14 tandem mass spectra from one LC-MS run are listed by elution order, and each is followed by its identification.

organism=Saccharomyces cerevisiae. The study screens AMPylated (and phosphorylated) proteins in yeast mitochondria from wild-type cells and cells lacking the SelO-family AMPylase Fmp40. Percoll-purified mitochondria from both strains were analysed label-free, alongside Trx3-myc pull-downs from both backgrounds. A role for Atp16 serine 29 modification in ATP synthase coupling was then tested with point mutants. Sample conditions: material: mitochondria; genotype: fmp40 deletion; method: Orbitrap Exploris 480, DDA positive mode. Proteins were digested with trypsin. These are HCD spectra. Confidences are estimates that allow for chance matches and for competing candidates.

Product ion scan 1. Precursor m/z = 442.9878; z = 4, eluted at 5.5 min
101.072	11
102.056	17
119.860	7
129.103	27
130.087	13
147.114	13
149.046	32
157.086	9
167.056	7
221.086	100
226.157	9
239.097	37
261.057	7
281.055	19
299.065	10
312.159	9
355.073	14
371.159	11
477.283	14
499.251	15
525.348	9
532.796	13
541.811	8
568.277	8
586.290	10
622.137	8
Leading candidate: KPSADSTEATQQHLKK
Est. probability: 90%
Close rivals: none found
Intensity explained: 41%
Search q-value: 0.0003
Peaks accounted for: y_1-H2O = 129.103, E immonium = 102.056, b_5 = 499.251, y_8++ = 477.283, y_1-NH3 = 130.087, y_9-H2O++ = 532.796, y_1 = 147.114, int. PSAD = 371.159, Q immonium = 101.072, b_6 = 586.290, y_4 = 525.348, b_2 = 226.157, b_6-H2O = 568.277, y_9++ = 541.811

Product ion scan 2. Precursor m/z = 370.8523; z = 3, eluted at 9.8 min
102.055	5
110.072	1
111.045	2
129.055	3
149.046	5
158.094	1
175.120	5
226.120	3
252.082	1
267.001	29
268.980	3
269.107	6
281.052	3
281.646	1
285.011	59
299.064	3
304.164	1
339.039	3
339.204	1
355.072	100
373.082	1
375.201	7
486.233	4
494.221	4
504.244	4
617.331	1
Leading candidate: MHPQLEAER
Est. probability: 90%
Close rivals: none found
Intensity explained: 16%
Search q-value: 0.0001
Peaks accounted for: y_3 = 375.201, b_2 = 269.107, E immonium = 102.055, y_1 = 175.120, y_4-H2O = 486.233, y_4 = 504.244, b_4 = 494.221, H immonium = 110.072, y_2 = 304.164, y_5 = 617.331, y_1-NH3 = 158.094

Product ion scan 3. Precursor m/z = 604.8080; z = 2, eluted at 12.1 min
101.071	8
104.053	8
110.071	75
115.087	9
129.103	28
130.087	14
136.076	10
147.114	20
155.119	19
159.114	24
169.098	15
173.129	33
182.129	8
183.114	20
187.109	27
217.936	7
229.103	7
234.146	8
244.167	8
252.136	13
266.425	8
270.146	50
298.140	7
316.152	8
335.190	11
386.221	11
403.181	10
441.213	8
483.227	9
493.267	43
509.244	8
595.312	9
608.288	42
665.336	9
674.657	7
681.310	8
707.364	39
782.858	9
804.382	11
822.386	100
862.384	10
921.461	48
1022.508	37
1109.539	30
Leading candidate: VSTVDVDGTTSK
Est. probability: 99%
Close rivals: none found
Intensity explained: 63%
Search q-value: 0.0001
Peaks accounted for: y_8 = 822.386, b_3-H2O = 270.146, y_9 = 921.461, y_5 = 493.267, y_6 = 608.288, y_7 = 707.364, y_10 = 1022.508, y_11 = 1109.539, y_1-H2O = 129.103, b_2 = 187.109, a_2 = 159.114, y_1 = 147.114, b_2-H2O = 169.098, y_1-NH3 = 130.087, y_8-H2O = 804.382, y_8-NH3++ = 403.181, y_2 = 234.146, int. TVD = 316.152, int. TVD-H2O = 298.140

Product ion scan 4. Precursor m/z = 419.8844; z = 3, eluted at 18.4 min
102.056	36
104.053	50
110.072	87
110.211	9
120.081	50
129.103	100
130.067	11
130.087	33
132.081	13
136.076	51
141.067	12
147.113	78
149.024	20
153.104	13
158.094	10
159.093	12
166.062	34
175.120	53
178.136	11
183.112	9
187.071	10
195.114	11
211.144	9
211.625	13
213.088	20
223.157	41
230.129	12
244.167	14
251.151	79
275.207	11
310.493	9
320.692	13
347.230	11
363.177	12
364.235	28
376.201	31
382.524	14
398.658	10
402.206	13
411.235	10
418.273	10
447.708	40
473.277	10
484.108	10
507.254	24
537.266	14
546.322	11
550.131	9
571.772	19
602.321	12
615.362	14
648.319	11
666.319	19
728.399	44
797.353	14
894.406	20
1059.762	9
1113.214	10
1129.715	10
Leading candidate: IHLPMEDM[Oxidation]KK
Est. probability: 99%
Close rivals: none found
Intensity explained: 48%
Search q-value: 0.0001
Peaks accounted for: y_1-H2O = 129.103, H immonium = 110.072, b_2 = 251.151, y_1 = 147.113, M immonium = 104.053, a_2 = 223.157, y_7++ = 447.708, E immonium = 102.056, y_1-NH3 = 130.087, b_3 = 364.235, y_7 = 894.406, y_5 = 666.319, y_6 = 797.353, y_4 = 537.266, y_3++ = 211.625, y_2 = 275.207

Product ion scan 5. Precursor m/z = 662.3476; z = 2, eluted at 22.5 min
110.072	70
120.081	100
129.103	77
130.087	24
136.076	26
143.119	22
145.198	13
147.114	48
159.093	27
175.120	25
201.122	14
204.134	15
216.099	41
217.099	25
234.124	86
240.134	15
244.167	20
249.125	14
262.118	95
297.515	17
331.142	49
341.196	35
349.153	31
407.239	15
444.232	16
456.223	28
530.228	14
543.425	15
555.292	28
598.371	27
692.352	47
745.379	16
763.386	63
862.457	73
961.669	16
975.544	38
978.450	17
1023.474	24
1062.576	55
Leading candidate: NFSIVAHVDHGK
Est. probability: 99%
Close rivals: none found
Intensity explained: 73%
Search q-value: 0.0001
Peaks accounted for: F immonium = 120.081, b_2 = 262.118, a_2 = 234.124, y_1-H2O = 129.103, y_8 = 862.457, H immonium = 110.072, y_7 = 763.386, y_10 = 1062.576, b_3-H2O = 331.142, y_1 = 147.114, y_6 = 692.352, y_9 = 975.544, y_3 = 341.196, b_3 = 349.153, y_4 = 456.223, y_5 = 555.292, y_1-NH3 = 130.087, y_7-H2O = 745.379, b_4-H2O = 444.232, y_2 = 204.134, int. VAHV = 407.239

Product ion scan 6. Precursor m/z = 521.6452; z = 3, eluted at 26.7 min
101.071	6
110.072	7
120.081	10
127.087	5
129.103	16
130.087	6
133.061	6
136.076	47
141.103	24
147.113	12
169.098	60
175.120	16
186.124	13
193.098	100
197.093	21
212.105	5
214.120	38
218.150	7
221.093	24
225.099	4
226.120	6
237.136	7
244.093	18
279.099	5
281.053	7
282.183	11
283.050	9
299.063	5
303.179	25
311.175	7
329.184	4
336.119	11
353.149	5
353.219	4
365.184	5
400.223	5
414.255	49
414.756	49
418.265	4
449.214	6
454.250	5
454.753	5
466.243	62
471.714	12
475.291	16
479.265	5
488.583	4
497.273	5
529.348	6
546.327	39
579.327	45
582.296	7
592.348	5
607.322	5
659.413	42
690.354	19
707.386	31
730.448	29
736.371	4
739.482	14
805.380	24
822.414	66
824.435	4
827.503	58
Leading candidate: RNPVDNKPLIAGLR
Est. probability: 90%
Close rivals: none found
Intensity explained: 4%
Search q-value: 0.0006
Peaks accounted for: y_1 = 175.120, y_7 = 739.482, b_5 = 582.296, y_5 = 529.348, b_7 = 824.435
Probably co-isolated: VNPAIAGSLAK (2+, m/z 520.81): y_1 = 147.113, b_2 = 214.120, y_2 = 218.150, y_4 = 418.265, y_6 = 546.327, y_7 = 659.413, y_8 = 730.448, y_9 = 827.503

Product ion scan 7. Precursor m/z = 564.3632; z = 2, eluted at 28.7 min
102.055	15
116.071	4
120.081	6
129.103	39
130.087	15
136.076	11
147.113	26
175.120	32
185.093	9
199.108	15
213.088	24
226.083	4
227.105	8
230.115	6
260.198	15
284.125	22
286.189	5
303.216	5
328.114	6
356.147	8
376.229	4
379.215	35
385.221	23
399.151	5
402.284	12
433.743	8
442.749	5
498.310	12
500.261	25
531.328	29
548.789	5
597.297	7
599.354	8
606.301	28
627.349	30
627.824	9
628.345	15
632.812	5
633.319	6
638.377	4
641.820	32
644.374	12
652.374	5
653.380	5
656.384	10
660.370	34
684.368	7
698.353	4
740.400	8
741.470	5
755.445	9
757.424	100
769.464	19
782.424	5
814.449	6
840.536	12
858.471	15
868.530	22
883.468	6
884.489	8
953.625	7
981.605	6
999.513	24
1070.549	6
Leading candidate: RLPSTTIVIK
Est. probability: 90%
Close rivals: none found
Intensity explained: 20%
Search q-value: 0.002
Peaks accounted for: y_1-H2O = 129.103, y_1 = 147.113, b_8 = 868.530, b_7 = 769.464, y_2 = 260.198, y_1-NH3 = 130.087, y_8-H2O = 840.536, b_6 = 656.384, a_9 = 953.625, b_9 = 981.605, a_7 = 741.470, b_7-H2O++ = 376.229

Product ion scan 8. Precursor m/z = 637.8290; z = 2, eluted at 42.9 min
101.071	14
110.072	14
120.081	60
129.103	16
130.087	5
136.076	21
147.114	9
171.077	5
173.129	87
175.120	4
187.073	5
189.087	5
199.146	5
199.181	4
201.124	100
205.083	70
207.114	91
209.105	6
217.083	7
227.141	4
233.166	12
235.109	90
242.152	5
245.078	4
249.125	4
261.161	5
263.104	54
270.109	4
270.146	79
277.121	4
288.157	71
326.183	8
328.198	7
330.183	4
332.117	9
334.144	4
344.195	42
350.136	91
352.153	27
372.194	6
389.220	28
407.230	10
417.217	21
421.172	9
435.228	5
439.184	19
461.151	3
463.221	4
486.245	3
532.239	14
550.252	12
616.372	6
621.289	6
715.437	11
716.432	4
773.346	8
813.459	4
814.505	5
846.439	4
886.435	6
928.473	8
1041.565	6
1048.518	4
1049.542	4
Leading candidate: TDDEVVLENIK
Est. probability: 90%
Close rivals: none found
Intensity explained: 5%
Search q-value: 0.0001
Peaks accounted for: y_1-H2O = 129.103, y_6 = 715.437, y_1 = 147.114, b_2 = 217.083, y_5 = 616.372, y_1-NH3 = 130.087, y_7 = 814.505, a_2 = 189.087, b_4 = 461.151

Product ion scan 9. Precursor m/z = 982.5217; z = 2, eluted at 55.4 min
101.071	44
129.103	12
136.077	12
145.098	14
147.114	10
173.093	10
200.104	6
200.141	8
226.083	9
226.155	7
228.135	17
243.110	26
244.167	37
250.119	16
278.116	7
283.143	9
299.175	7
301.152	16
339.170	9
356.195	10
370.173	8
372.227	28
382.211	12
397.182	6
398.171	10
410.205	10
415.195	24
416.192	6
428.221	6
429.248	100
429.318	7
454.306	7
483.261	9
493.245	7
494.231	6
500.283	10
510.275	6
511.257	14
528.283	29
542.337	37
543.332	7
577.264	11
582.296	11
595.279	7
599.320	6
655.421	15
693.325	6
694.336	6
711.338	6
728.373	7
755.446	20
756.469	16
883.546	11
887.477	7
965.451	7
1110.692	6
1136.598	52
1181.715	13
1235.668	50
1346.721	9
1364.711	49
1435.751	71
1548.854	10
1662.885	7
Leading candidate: NYYDNLAQVKPGFPIPK
Est. probability: 90%
Close rivals: none found
Intensity explained: 19%
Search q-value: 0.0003
Peaks accounted for: Q immonium = 101.071, y_2 = 244.167, y_7 = 755.446, a_2 = 250.119, y_11 = 1181.715, y_1-H2O = 129.103, Y immonium = 136.077, y_8 = 883.546, y_1 = 147.114, b_2 = 278.116, y_4 = 454.306, y_2-H2O = 226.155

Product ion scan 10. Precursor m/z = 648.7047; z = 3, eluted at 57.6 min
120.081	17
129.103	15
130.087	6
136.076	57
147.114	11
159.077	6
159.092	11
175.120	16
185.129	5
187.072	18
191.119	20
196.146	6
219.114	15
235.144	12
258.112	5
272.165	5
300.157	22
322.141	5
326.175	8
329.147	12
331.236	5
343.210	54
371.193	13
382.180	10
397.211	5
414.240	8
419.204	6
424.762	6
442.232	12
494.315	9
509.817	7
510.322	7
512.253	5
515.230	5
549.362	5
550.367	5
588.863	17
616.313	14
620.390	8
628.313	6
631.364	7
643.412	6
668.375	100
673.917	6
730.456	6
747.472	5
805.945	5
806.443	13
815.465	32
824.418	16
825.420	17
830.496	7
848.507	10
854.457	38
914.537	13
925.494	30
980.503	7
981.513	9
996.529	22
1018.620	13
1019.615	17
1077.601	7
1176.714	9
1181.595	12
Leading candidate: TGYYLGIPLTGPKPLPTR
Est. probability: 90%
Close rivals: none found
Intensity explained: 16%
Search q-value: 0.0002
Peaks accounted for: Y immonium = 136.076, y_11++ = 588.863, y_1 = 175.120, y_4-NH3++ = 235.144, y_8-NH3 = 848.507, y_11 = 1176.714, y_13++ = 673.917, b_2 = 159.077, y_14++ = 730.456, b_3 = 322.141
Probably co-isolated: GEIAAWPLDPAR (2+, m/z 648.34): b_2 = 187.072, b_3 = 300.157, y_3 = 343.210, b_4 = 371.193, b_5 = 442.232, b_6 = 628.313, y_6 = 668.375, y_7 = 854.457, y_8 = 925.494, y_9 = 996.529

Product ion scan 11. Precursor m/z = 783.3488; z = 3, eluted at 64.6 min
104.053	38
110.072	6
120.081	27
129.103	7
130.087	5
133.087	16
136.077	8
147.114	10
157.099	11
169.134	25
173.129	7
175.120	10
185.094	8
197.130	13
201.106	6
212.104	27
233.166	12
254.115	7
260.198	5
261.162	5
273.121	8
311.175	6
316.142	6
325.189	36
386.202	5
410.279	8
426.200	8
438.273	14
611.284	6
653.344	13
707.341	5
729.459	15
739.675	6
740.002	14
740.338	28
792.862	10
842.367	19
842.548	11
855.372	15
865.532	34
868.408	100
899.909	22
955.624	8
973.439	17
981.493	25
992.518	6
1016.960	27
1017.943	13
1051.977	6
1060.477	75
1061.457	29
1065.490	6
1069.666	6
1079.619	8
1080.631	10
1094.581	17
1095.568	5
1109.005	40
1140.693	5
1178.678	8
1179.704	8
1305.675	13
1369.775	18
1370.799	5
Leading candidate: MPSSFDVTERDLDDMTFGER
Est. probability: 90%
Close rivals: none found
Intensity explained: 30%
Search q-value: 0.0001
Peaks accounted for: y_18++ = 1060.477, y_19++ = 1109.005, M immonium = 104.053, F immonium = 120.081, y_17++ = 1016.960, y_15++ = 899.909, y_16++ = 973.439, y_7 = 855.372, y_13++ = 792.862, y_1 = 175.120, a_2 = 201.106, y_19+++ = 739.675, y_9-H2O = 1065.490

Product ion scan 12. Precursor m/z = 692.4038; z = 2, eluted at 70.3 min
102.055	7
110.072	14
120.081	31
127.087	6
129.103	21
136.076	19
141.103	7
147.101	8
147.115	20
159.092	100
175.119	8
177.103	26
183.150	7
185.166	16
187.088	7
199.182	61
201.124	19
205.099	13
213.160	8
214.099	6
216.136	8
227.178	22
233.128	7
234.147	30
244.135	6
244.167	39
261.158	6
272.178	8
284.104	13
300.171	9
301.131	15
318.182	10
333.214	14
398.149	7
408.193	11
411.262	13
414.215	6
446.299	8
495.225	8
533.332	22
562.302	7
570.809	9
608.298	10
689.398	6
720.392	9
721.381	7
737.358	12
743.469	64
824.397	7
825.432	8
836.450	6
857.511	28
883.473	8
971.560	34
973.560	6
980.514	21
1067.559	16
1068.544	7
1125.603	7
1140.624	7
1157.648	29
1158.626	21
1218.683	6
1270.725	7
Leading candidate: ILWNNPISLVSK
Est. probability: 99%
Close rivals: none found
Intensity explained: 59%
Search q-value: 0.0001
Peaks accounted for: W immonium = 159.092, y_7 = 743.469, a_2 = 199.182, y_9 = 971.560, y_2 = 234.147, y_10 = 1157.648, y_8 = 857.511, b_2 = 227.178, y_5 = 533.332, y_1-H2O = 129.103, y_1 = 147.115, int. IS = 201.124, int. LV-CO = 185.166, int. WN = 301.131, y_3 = 333.214, int. PISL = 411.262, y_10-NH3++ = 570.809, b_6-H2O = 720.392, int. LW = 300.171, int. LW-CO = 272.178, y_4 = 446.299, y_2-H2O = 216.136, int. LV = 213.160, b_6-NH3 = 721.381, y_10-NH3 = 1140.624, y_11 = 1270.725, int. LWN = 414.215

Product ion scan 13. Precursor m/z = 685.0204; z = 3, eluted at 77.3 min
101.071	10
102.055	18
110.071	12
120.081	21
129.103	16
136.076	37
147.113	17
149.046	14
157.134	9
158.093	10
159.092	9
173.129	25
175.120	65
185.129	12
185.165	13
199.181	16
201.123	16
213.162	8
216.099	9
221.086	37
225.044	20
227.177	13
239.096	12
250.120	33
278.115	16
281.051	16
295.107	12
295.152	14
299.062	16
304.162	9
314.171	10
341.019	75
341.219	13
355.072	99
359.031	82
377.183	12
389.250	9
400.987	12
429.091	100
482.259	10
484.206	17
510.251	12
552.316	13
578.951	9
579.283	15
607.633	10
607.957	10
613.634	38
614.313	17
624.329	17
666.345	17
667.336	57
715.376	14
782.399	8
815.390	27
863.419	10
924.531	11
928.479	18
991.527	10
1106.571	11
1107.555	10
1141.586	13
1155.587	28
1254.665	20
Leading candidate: NYVLSQLEDYLYYNKK
Est. probability: 90%
Close rivals: none found
Intensity explained: 16%
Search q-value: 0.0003
Peaks accounted for: Y immonium = 136.076, a_2 = 250.120, E immonium = 102.055, y_1 = 147.113, y_1-H2O = 129.103, b_2 = 278.115, y_5 = 715.376, y_4 = 552.316, b_3 = 377.183, Q immonium = 101.071, y_7 = 991.527, y_3 = 389.250, y_12++ = 782.399

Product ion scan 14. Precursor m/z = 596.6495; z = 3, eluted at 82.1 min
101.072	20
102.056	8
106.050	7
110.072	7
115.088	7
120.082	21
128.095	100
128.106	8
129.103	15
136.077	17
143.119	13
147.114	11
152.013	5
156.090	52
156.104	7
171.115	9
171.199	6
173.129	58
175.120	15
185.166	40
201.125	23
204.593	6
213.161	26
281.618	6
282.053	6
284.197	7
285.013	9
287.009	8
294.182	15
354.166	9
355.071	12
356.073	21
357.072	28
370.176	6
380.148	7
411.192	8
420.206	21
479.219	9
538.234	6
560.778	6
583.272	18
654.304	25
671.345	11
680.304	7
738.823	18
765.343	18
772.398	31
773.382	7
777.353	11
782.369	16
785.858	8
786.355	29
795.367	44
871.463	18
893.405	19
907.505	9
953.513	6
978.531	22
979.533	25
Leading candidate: GILM[Oxidation]TASQVVTYDVFK
Est. probability: 90%
Close rivals: none found
Intensity explained: 19%
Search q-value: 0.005
Peaks accounted for: y_6 = 772.398, F immonium = 120.082, Q immonium = 101.072, y_7 = 871.463, Y immonium = 136.077, y_1-H2O = 129.103, y_2 = 294.182, a_2 = 143.119, y_1 = 147.114, y_5 = 671.345, b_2 = 171.115, b_3 = 284.197, y_8-NH3 = 953.513